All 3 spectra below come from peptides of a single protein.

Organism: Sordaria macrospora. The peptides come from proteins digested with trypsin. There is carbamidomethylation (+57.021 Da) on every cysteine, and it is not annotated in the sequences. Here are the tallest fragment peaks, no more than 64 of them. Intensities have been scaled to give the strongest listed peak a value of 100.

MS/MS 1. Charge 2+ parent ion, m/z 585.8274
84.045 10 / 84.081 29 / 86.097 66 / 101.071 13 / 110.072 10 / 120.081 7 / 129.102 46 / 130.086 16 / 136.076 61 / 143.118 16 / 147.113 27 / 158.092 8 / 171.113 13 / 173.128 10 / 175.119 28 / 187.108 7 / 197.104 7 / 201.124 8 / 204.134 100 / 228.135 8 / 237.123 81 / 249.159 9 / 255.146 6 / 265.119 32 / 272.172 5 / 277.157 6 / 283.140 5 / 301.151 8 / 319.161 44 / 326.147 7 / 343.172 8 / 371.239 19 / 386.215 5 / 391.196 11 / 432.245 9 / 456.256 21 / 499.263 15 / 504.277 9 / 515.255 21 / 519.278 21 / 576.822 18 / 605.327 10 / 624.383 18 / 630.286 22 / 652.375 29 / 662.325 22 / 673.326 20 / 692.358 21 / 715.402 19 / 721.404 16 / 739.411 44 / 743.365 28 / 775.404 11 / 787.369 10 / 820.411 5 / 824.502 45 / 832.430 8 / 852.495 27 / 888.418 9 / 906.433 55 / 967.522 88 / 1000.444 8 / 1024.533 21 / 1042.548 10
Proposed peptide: GRELPVSIDGK (prob. 0.99)
Interpreted peaks: [(204.134, "y2"), (967.522, "b9"), (86.097, "imm L/I"), (129.102, "y1-H2O"), (824.502, "a8"), (319.161, "y3"), (739.411, "b7"), (652.375, "b6"), (84.081, "imm K-NH3"), (147.113, "y1"), (852.495, "b8"), (519.278, "y5"), (1024.533, "b10"), (456.256, "b4"), (715.402, "y7"), (576.822, "p-H2O²⁺"), (624.383, "a6"), (721.404, "b7-H2O"), (130.086, "y1-NH3"), (84.045, "imm E-H2O"), (173.128, "int. SI-CO"), (432.245, "y4"), (301.151, "y3-H2O"), (343.172, "b3"), (201.124, "int. SI"), (326.147, "b3-NH3"), (197.104, "b2-NH3"), (187.108, "y2-NH3"), (277.157, "b5²⁺")]
Probable second peptide in the scan: VRQDYLGTQSTITDR (3+), giving y1 175.119, y3 391.196, b4 499.263, y4 504.277, y5 605.327, b5 662.325, y6 692.358, b6 775.404, y7 820.411, b7 832.430

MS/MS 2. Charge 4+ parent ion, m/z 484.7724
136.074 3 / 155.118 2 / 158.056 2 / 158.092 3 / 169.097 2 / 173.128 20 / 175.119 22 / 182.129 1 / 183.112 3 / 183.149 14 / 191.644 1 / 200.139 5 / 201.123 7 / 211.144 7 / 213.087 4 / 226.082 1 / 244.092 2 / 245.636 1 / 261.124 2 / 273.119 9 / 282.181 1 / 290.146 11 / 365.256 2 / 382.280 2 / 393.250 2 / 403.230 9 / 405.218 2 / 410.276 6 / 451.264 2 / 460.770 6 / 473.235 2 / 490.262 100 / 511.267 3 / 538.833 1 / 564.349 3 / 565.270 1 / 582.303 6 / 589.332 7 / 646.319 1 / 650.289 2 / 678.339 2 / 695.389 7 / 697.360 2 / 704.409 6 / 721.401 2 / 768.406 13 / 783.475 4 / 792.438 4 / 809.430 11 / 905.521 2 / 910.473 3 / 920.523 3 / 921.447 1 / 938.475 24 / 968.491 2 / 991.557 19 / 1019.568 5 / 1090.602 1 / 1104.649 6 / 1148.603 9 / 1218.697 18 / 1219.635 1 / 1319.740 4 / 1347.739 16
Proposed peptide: KAPIPYLHAINEVSIDR (prob. 0.99)
Interpreted peaks: [(490.262, "y4"), (175.119, "y1"), (173.128, "int. SI-CO"), (1218.697, "b11"), (1347.739, "b12"), (183.149, "int. PI-CO"), (290.146, "y2"), (273.119, "y2-NH3"), (403.230, "y3"), (589.332, "y5"), (695.389, "int. PYLHAI"), (211.144, "int. PI"), (201.123, "int. SI"), (1104.649, "b10"), (460.770, "b8²⁺"), (410.276, "b4"), (582.303, "int. PYLHA"), (200.139, "b2"), (1319.740, "a12"), (783.475, "b7"), (136.074, "imm Y"), (511.267, "int. PYLH"), (158.092, "y1-NH3"), (183.112, "b2-NH3"), (244.092, "int. NE"), (393.250, "b4-NH3"), (473.235, "y4-NH3"), (382.280, "a4"), (261.124, "int. PY"), (721.401, "int. PIPYLH"), (169.097, "int. AP"), (282.181, "int. API"), (182.129, "b2-H2O"), (226.082, "int. NE-H2O"), (245.636, "y4²⁺")]

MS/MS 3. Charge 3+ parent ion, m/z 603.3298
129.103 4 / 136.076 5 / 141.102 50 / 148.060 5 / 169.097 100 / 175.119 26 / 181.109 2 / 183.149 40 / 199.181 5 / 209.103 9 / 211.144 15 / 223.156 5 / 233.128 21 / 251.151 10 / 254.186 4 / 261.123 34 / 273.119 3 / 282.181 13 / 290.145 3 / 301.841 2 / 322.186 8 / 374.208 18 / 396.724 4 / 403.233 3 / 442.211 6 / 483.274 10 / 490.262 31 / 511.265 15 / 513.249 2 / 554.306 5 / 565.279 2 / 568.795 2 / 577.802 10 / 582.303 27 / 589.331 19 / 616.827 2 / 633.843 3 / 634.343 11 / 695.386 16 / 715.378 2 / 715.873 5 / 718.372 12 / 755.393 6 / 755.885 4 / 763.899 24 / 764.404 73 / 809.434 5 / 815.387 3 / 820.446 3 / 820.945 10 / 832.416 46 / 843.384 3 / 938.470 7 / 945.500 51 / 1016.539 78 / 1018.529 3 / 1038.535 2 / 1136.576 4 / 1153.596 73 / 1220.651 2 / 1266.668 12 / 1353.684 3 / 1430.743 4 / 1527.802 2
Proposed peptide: APIPYLHAINEVSIDR (prob. 0.99)
Interpreted peaks: [(169.097, "b2"), (1016.539, "y9"), (1153.596, "y10"), (945.500, "y8"), (141.102, "a2"), (832.416, "y7"), (183.149, "int. PI-CO"), (261.123, "int. PY"), (490.262, "y4"), (582.303, "int. PYLHA"), (175.119, "y1"), (763.899, "y13²⁺"), (233.128, "int. PY-CO"), (589.331, "y5"), (374.208, "int. IPY"), (695.386, "int. PYLHAI"), (211.144, "int. PI"), (511.265, "int. PYLH"), (282.181, "b3"), (718.372, "y6"), (251.151, "int. LH"), (209.103, "int. HA"), (322.186, "int. LHA"), (755.393, "y13-NH3²⁺"), (223.156, "int. LH-CO"), (136.076, "imm Y"), (396.724, "b7²⁺"), (254.186, "a3"), (1136.576, "y10-NH3"), (815.387, "y7-NH3"), (290.145, "y2"), (820.446, "y14²⁺"), (403.233, "y3"), (273.119, "y2-NH3"), (633.843, "y11²⁺"), (181.109, "int. HA-CO"), (715.378, "y12²⁺")]

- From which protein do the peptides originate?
  Uncharacterized protein (SMACR_05136, A0A8S8ZPV3).

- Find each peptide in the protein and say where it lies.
  KAPIPYLHAINEVSIDR (320-336), APIPYLHAINEVSIDR (321-336), GRELPVSIDGK (422-432).

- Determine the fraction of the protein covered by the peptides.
  Of 507 residues, they cover 28 (6%).